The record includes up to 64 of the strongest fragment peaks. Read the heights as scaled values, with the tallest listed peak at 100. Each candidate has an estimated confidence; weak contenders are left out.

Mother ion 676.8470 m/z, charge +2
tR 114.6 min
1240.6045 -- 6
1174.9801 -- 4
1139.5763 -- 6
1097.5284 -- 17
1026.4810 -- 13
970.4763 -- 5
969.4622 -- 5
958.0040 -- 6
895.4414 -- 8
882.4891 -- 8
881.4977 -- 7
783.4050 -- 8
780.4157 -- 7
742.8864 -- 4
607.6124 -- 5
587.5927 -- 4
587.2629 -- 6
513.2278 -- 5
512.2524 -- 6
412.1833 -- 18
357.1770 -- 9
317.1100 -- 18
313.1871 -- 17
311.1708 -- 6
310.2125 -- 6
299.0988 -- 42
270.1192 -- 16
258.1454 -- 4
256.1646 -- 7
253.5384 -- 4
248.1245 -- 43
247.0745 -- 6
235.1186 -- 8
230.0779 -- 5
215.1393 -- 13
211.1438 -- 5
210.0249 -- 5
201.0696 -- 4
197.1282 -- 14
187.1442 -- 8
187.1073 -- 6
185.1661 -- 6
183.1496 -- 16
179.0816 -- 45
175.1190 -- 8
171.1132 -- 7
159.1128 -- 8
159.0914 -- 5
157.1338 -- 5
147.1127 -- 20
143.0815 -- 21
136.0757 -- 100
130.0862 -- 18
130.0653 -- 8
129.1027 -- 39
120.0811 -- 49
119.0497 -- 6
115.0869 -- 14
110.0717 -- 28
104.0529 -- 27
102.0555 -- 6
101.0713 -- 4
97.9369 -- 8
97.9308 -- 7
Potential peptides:
#1 (+43.01)-VIGADAGTLYAMK	probable
Mods: carbamylation on the N-terminus | Monoisotopic mass: 1351.6806 Da | Intensity explained: 36% | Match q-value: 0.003 | Source protein: non-specific serine/threonine protein kinase (NEMVEDRAFT_v1g135493, A7SWM6) | Protein positions: 29-41 | Protein's organism: Nematostella vectensis | Stretches of unproven order: D5-A6, G7-L9, Y10-M12
Fragment ions:
104.0529	immonium M
115.0869	a1
129.1027	y1-H2O
130.0862	y1-NH3
136.0757	immonium Y
143.0815	b1
147.1127	y1
256.1646	b2
313.1871	b3
357.1770	IGAD internal
512.2524	y4
783.4050	y7
969.4622	y9
1097.5284	y11

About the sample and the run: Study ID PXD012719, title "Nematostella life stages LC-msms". The sample comes from Nematostella vectensis. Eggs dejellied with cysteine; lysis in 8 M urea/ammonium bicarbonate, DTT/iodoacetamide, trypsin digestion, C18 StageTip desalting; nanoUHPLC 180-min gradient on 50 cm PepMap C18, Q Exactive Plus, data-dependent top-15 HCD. Proteolysis: trypsin. Fragmentation mode: HCD.